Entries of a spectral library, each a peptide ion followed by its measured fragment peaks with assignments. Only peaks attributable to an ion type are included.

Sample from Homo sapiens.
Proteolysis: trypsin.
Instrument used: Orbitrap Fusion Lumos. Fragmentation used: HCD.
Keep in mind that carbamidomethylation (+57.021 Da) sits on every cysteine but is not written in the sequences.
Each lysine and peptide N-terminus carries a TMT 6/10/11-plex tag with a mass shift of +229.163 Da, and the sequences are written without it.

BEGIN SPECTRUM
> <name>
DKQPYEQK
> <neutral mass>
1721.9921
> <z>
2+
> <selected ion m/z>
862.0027
| M/Z | RelativeIntensity (%) | assignment |
| :--- | :--- | :--- |
| 230.17 | 94 | whole tag |
| 345.20 | 20 | b1 |
| 376.28 | 28 | y1 |
| 486.32 | 9 | y2-H2O |
| 504.33 | 33 | y2 |
| 633.38 | 19 | y3 |
| 674.46 | 10 | a2 |
| 689.91 | 93 | y7++ |
| 702.45 | 24 | b2 |
| 802.52 | 32 | a3 |
| 830.51 | 68 | b3 |
| 852.99 | 12 | prec-H2O++ |
| 853.49 | 21 | prec-NH3++ |
| 875.48 | 8 | y5-H2O |
| 893.49 | 100 | y5 |
| 1021.55 | 11 | y6 |
| 1090.63 | 10 | b5 |
| 1219.67 | 30 | b6 |
| 1347.73 | 17 | b7 |
| 1378.80 | 16 | y7 |
END SPECTRUM
Confidence in the match: 0.99

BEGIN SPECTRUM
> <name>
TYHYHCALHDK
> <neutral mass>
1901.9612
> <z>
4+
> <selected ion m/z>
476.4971
| M/Z | RelativeIntensity (%) | assignment |
| :--- | :--- | :--- |
| 110.07 | 100 | H immonium |
| 133.04 | 3 | C(cam) immonium |
| 136.08 | 26 | Y immonium |
| 204.08 | 3 | int CA-CO |
| 230.17 | 33 | whole tag |
| 232.08 | 5 | int CA |
| 253.09 | 4 | int HD |
| 273.13 | 5 | int YH-CO |
| 298.10 | 9 | int HC |
| 301.13 | 11 | int YH |
| 303.22 | 3 | a1 |
| 314.68 | 26 | y3++ |
| 316.17 | 9 | b3++ |
| 331.22 | 19 | b1 |
| 345.16 | 3 | int CAL |
| 369.14 | 4 | int HCA |
| 370.53 | 6 | y7+++ |
| 376.28 | 46 | y1 |
| 461.16 | 4 | int YHC |
| 466.23 | 15 | b5++ |
| 466.29 | 6 | a2 |
| 482.22 | 7 | int HCAL |
| 486.76 | 13 | y6++ |
| 491.30 | 56 | y2 |
| 494.28 | 44 | b2 |
| 546.25 | 25 | b6++ |
| 555.29 | 12 | y7++ |
| 581.77 | 21 | b7++ |
| 603.34 | 13 | a3 |
| 628.36 | 23 | y3 |
| 631.34 | 35 | b3 |
| 638.31 | 4 | b8++ |
| 741.44 | 6 | y4 |
| 766.41 | 8 | a4 |
| 794.40 | 20 | b4 |
| 812.48 | 7 | y5 |
| 972.51 | 6 | y6 |
END SPECTRUM
Confidence in the match: 0.99

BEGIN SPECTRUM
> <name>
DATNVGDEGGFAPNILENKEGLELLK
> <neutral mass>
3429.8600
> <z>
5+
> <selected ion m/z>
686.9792
| M/Z | RelativeIntensity (%) | assignment |
| :--- | :--- | :--- |
| 120.08 | 27 | F immonium |
| 173.06 | 3 | int GD |
| 184.11 | 3 | int PN-CO |
| 212.10 | 24 | int PN |
| 230.17 | 11 | whole tag |
| 245.08 | 7 | int DE |
| 262.12 | 6 | int GGF |
| 272.12 | 3 | int VGD |
| 302.10 | 5 | int GDE |
| 325.19 | 16 | int PNI |
| 345.20 | 4 | b1 |
| 359.12 | 3 | int GDEG |
| 376.28 | 49 | y1 |
| 416.23 | 10 | b2 |
| 438.27 | 3 | int PNIL |
| 489.36 | 43 | y2 |
| 499.27 | 7 | b3-H2O |
| 517.28 | 17 | b3 |
| 601.35 | 4 | int ENK |
| 602.44 | 22 | y3 |
| 603.33 | 7 | a4 |
| 613.32 | 5 | b4-H2O |
| 631.32 | 100 | b4 |
| 690.09 | 9 | y14+++ |
| 694.45 | 7 | y8++ |
| 702.40 | 8 | a5 |
| 730.39 | 31 | b5 |
| 731.49 | 16 | y4 |
| 751.47 | 24 | y9++ |
| 787.41 | 22 | b6 |
| 806.99 | 6 | y10-H2O++ |
| 815.99 | 43 | y10++ |
| 872.53 | 44 | y11++ |
| 901.59 | 11 | y6 |
| 902.44 | 24 | b7 |
| 929.08 | 11 | y12++ |
| 986.10 | 7 | y13++ |
| 1026.12 | 6 | y14-NH3++ |
| 1034.62 | 40 | y14++ |
| 1070.14 | 6 | y15++ |
| 1145.52 | 13 | b10 |
| 1292.59 | 3 | b11 |
| 1363.62 | 8 | b12 |
END SPECTRUM
Confidence in the match: 0.99